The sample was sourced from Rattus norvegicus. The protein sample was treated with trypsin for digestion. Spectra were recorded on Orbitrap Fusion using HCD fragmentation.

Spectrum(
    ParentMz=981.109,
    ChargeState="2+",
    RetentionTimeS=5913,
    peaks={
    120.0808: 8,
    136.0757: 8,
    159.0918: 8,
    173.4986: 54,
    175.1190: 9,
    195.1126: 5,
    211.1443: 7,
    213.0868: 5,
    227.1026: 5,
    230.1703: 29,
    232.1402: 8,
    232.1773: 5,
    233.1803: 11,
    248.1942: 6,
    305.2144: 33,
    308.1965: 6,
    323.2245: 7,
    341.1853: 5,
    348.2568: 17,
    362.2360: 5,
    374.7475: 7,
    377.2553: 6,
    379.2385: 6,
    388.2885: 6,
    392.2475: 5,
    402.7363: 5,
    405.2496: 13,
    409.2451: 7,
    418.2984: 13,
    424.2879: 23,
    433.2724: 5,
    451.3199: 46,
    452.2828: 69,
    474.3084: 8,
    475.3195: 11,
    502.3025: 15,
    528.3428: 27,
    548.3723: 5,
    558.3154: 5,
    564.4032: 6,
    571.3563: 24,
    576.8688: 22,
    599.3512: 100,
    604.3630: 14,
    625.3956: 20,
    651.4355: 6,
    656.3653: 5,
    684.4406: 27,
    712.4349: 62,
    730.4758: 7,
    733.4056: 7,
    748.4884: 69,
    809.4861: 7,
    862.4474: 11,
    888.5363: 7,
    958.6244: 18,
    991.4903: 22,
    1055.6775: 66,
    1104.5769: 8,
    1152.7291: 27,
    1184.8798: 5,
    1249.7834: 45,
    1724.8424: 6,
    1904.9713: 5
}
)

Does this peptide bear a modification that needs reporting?
Yes; a TMTpro tag on the N-terminus and a TMTpro tag on K12.

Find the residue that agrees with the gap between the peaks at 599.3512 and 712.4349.
The match is leucine or isoleucine (L/I): gap 113.0837, residue mass 113.0841.

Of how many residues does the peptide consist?
Residue count: 12.

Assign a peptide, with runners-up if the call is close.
{"[+304.2071]-FFLPPPPLPSLK[+304.2071]": "99%"}

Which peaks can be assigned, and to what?
y1	451.3199
y2	564.4032
y3	651.4355
y4	748.4884
y6	958.6244
y7	1055.6775
y7 2+	528.3428
y8	1152.7291
y8 2+	576.8688
y9	1249.7834
y9 2+	625.3956
b1	452.2828
b2	599.3512
b3	712.4349
b4	809.4861
y4-H2O	730.4758
b5-H2O	888.5363
a1	424.2879
a2	571.3563
a3	684.4406
int. PP	195.1126
int. LP	211.1443
int. LPP	308.1965
int. LPPP	405.2496
int. PPPPL	502.3025
imm(F)	120.0808
intact tag	305.2144

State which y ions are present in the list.
y1, y2, y3, y4, y6, y7, y8 and y9.

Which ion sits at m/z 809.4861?
Peak at m/z 809.4861, assigned b4: the first 4 residues (FFLP), charge 1+.

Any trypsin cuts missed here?
None.